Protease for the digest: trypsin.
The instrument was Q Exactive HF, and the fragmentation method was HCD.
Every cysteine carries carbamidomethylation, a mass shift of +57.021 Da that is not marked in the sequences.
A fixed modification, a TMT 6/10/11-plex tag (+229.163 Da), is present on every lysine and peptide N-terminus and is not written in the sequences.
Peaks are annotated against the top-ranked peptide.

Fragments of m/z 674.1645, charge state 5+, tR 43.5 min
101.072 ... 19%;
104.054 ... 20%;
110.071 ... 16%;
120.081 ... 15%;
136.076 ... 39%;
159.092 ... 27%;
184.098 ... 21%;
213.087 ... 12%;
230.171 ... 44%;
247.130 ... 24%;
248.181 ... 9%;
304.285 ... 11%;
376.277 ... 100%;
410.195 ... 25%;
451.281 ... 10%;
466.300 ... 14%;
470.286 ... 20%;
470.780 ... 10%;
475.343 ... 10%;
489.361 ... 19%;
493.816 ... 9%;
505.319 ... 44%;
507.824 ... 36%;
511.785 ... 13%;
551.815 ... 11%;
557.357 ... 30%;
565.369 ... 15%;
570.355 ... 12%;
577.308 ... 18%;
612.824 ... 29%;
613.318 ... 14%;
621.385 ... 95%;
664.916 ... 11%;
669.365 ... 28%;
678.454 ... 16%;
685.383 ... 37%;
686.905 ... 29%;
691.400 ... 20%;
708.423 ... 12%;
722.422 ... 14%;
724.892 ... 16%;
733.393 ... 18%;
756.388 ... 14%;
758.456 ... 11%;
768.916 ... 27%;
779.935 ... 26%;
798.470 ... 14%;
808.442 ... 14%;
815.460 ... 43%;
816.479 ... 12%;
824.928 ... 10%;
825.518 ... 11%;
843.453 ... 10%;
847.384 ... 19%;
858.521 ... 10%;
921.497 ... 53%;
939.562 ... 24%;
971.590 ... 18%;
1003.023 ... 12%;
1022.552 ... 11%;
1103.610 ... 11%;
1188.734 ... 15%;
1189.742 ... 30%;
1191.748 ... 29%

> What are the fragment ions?
  376.277 y1
  621.385 b7^2
  230.171 intact tag
  685.383 y4
  507.824 b5^2
  557.357 b6^2
  612.824 y9^2
  686.905 b8^2
  669.365 y10^2
  768.916 y12^2
  779.935 b10^2
  104.054 M immonium
  101.072 Q immonium
  577.308 y8^2
  733.393 y11^2
  724.892 y11-NH3^2
  110.071 H immonium
  808.442 b11^2
  722.422 b9^2
  798.470 y5
  511.785 y7^2
  570.355 y3
  1022.552 y7
  451.281 b4^2
  843.453 b12-NH3^2

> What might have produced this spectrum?
KENALVQMADGSQAQLAMSHLN[+0.9840]GHK, almost certain, 98%